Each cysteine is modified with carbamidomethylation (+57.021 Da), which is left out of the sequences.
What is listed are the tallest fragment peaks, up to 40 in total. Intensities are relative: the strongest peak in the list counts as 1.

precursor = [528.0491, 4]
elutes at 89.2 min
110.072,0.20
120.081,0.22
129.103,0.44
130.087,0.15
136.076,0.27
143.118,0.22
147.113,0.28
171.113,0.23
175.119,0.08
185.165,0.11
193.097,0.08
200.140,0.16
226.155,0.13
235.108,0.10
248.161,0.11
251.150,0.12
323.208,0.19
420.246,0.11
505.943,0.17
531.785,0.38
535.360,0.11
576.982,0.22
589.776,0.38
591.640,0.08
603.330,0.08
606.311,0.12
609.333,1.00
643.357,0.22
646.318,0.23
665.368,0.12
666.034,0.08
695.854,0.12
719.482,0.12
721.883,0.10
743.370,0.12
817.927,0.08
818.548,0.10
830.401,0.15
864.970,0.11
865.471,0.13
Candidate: LGLPPKIVIGYQSHADTATK
Est. probability: 99%
Theoretical neutral mass: 2108.1630 Da
Precursor mass error: +2.0 ppm
Protein: Eukaryotic translation initiation factor 4E (EIF4E, P06730)
Location: 187-206
Fragment annotation: y17+++ at 609.333; y1-H2O at 129.103; y11++ at 589.776; y1 at 147.113; immonium Y at 136.076; b2 at 171.113; y12++ at 646.318; y16+++ at 576.982; a2 at 143.118; immonium H at 110.072; internal-PPK at 323.208; y8 at 830.401; y1-NH3 at 130.087; y16++ isotope at 865.471; internal-PK at 226.155; y7 at 743.370; y13++ at 695.854; y6 at 606.311; b7 at 719.482; internal-PPKIV at 535.360; y16++ at 864.970; y4 at 420.246; y2 at 248.161; b8 at 818.548; y19+++ at 666.034

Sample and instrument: Taxonomy: Homo sapiens. The peptides come from proteins digested with trypsin. The experiment used HCD for fragmentation.